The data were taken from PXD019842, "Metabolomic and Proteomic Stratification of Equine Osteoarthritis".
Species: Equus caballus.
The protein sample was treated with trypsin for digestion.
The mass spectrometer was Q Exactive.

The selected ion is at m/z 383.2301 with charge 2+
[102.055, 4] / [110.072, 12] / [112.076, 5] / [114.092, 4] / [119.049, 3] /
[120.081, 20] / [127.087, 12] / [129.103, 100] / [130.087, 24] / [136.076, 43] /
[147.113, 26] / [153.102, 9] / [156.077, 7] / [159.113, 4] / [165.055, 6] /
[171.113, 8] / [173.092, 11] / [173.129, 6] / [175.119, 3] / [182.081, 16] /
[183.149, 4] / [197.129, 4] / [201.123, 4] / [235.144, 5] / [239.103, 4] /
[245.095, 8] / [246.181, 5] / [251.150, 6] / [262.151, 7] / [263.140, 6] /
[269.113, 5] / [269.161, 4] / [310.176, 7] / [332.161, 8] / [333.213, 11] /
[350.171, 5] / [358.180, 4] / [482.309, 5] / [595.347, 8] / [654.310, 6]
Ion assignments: y1 at 147.113, y2 at 246.181, y3 at 333.213, y5 at 595.347, b2 at 171.113, y1-H2O at 129.103, y1-NH3 at 130.087, b2-H2O at 153.102, int(YVS-H2O) at 332.161, int(YVS) at 350.171, imm(Y) at 136.076
Suggested sequence: LGYVSVK
Certainty: 0.95
Could also be: none in contention
Formula: C36H60N8O10
Error: +3.1 ppm
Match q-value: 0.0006
From protein: La ribonucleoprotein 6, translational regulator (LARP6, A0A3Q2GYS3)